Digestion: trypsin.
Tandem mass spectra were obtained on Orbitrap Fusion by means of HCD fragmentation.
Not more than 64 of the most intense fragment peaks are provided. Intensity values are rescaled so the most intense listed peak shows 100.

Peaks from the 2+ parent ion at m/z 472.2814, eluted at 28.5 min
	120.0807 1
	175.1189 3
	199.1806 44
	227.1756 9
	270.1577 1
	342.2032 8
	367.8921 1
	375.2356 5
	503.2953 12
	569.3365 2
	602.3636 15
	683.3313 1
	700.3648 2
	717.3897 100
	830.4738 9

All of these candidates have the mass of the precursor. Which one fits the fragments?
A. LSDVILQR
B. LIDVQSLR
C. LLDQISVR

B, peptide LIDVQSLR.

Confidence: 99%
Explained peaks: 175.12 y1, 199.18 a2, 227.18 b2, 342.20 b3, 375.24 y3, 503.30 y4, 602.36 y5, 700.36 y6-NH3, 717.39 y6, 830.47 y7